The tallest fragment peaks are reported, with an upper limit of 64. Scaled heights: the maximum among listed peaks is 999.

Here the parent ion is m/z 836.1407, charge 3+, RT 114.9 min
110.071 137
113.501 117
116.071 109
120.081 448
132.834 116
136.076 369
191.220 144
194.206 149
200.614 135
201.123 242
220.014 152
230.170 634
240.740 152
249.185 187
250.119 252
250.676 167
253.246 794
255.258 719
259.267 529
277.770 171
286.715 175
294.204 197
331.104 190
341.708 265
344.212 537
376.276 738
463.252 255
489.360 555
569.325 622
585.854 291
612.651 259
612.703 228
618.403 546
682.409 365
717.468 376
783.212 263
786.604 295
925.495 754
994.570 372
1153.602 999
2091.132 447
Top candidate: (+229.16)-NPQLQDLDIFVNYVEIK(+229.16)
Confidence: confident, 99%
Lower-ranked matches: none close
Mods: a TMT 6/10/11-plex tag on the N-terminus and a TMT 6/10/11-plex tag on K17
Formula: C110[13C]8H186N24[15N]2O33
Precursor error: +4.7 ppm
Explained intensity: 51%
Peaks accounted for: 1153.60 = b8, 925.50 = b6, 376.28 = y1, 230.17 = cleaved tag, 569.33 = b3, 489.36 = y2, 618.40 = y3, 344.21 = b1, 120.08 = imm. F, 717.47 = y4, 994.57 = y6, 136.08 = imm. Y, 682.41 = b4

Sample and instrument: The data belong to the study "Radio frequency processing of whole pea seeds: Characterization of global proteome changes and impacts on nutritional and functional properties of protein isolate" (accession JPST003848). Species sampled: Lathyrus oleraceus subsp. oleraceus. Sample details: material: seed protein isolate. Proteins were digested with trypsin. Instrument used: Q Exactive.